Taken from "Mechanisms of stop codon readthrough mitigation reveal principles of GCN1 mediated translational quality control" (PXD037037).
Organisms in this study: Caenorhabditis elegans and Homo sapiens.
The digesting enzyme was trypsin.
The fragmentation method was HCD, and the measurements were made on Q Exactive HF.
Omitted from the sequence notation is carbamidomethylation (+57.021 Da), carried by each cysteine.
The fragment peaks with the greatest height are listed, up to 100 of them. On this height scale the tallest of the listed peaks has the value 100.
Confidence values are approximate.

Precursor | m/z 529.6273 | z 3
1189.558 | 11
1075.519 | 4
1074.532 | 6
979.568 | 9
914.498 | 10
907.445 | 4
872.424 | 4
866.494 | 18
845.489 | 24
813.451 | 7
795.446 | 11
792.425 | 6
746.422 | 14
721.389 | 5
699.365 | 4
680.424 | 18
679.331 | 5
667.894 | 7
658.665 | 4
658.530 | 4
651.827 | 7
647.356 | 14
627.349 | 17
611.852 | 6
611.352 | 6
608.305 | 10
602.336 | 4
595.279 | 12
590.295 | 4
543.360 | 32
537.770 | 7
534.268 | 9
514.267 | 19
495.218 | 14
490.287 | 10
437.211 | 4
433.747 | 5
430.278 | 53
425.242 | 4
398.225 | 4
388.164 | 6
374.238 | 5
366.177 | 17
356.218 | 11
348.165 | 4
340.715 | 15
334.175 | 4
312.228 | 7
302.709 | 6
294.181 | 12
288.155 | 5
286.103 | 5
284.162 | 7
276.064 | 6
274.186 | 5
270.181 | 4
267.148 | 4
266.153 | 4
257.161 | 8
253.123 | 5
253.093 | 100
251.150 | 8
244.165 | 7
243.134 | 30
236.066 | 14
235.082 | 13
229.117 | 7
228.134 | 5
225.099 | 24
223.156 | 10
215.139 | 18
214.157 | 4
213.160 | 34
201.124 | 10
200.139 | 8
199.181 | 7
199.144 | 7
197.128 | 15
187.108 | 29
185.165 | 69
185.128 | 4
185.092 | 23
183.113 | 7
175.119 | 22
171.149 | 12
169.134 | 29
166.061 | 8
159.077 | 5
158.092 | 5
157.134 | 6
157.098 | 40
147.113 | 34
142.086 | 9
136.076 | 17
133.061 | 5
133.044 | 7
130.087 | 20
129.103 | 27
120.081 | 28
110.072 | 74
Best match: DHIELLADHLGVVR (99%)
PTMs: none
Chemical formula: C70H115N21O21
Calculated mass: 1585.8576 Da
Error: +1.5 ppm
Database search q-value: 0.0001
Protein match: PUA domain-containing protein (C11D2.7, Q8MXH7)
Residues: 57-70
Observed mass: 1585.860 Da
Assignments: immonium H at 110.072, y1-NH3 at 158.092, y1 at 175.119, a2 at 225.099, b2-H2O at 235.082, b2 at 253.093, y2-NH3 at 257.161, internal LGV at 270.181, y2 at 274.186, y6^2+ at 340.715, b3-H2O at 348.165, internal IEL at 356.218, b3 at 366.177, y7^2+ at 398.225, y4 at 430.278, y8^2+ at 433.747, internal LADH at 437.211, y9^2+ at 490.287, b4 at 495.218, y5 at 543.360, b5-H2O at 590.295, b5 at 608.305, y11^2+ at 611.352, y11^2+ M+1 at 611.852, y12^2+ at 667.894, y6 at 680.424, b6 at 721.389, b7 at 792.425, y7 at 795.446, y8 at 866.494, b8 at 907.445, y9 at 979.568